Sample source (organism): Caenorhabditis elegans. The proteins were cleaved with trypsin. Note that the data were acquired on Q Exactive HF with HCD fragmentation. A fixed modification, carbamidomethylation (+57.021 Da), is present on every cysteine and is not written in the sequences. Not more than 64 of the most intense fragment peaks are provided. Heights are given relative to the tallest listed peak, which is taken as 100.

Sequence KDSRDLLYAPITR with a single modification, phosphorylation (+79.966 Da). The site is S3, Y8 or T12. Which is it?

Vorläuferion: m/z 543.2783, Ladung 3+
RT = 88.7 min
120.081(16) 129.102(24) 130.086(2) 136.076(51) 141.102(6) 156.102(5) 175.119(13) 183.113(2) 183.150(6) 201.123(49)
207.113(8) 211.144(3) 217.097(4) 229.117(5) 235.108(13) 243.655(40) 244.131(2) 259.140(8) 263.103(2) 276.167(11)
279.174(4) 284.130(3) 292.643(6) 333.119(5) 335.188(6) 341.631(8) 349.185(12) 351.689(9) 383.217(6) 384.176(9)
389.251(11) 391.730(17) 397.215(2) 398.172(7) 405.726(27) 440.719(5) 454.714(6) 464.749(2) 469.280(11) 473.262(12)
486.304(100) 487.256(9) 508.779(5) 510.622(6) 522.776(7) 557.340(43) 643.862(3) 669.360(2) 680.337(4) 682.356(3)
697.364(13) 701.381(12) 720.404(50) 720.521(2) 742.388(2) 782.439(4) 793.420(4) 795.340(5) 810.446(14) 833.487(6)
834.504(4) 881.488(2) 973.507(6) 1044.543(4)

The ions b5++ at 341.631, b6++ at 398.172 and y6 at 720.404 fit S3 and not Y8. Compatible with y4 at 486.304, y5 at 557.340 and y6 at 720.404: S3. Not compatible: T12. The location is S3: KDS(ph)RDLLYAPITR.

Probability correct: 0.99
Ions assigned: 175.119 (y1), 276.167 (y2), 389.251 (y3), 486.304 (y4), 243.655 (y4++), 557.340 (y5), 279.174 (y5++), 720.404 (y6), 833.487 (y7), 244.131 (b2), 341.631 (b5++), 795.340 (b6), 398.172 (b6++), 454.714 (b7++), 259.140 (y2-NH3), 469.280 (y4-NH3), 643.862 (y11-H3PO4++), 701.381 (y12-H3PO4++), 292.643 (b5-H3PO4++), 333.119 (b5-NH3++), 697.364 (b6-H3PO4), 349.185 (b6-H3PO4++), 810.446 (b7-H3PO4), 405.726 (b7-H3PO4++), 973.507 (b8-H3PO4), 487.256 (b8-H3PO4++), 1044.543 (b9-H3PO4), 522.776 (b9-H3PO4++), 510.622 (p-H3PO4+++), 183.150 (int(PI-CO)), 201.123 (int(DL-CO)), 207.113 (int(YA-CO)), 211.144 (int(PI)), 229.117 (int(DL)), 235.108 (int(YA)), 136.076 (imm Y)